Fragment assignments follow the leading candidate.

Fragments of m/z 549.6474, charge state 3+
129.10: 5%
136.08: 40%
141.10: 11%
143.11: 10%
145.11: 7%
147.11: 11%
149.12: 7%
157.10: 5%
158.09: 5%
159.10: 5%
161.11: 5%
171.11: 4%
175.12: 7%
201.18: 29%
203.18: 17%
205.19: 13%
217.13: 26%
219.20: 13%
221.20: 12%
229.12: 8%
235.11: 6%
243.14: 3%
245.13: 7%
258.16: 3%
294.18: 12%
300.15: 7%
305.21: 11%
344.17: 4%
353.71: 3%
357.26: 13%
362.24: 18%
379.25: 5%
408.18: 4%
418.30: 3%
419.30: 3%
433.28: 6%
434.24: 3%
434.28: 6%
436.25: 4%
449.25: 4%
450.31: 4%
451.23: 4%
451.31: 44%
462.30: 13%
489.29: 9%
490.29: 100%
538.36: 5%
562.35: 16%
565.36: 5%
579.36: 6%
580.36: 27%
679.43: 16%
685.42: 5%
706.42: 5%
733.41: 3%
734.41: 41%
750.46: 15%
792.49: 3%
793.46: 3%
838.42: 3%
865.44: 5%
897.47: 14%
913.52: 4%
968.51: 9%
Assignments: 451.31 is y1, 580.36 is y2, 679.43 is y3, 750.46 is y4, 913.52 is y5, 362.24 is b1, 490.29 is b2, 734.41 is b4, 897.47 is b5, 968.51 is b6, 562.35 is y2-H2O, 462.30 is a2, 706.42 is a4, 171.11 is int(AV), 217.13 is int(PF-CO), 235.11 is int(YA), 245.13 is int(PF), 300.15 is int(AVE), 136.08 is Y immonium, 305.21 is intact tag
Putative IDs:
* [+304.2054]-GQPFYAVEK[+304.2054]	99%
Error: -5.2 ppm
Cleavages seen: 7 of 8
Protein match: Lipoma-preferred partner (LPP, Q93052)
Protein's organism: Homo sapiens

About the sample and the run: Sample species: Homo sapiens. Sample details: strain: Calu-3; material: cells. Digestion of the proteins employed trypsin. Data were collected on TripleTOF 5600.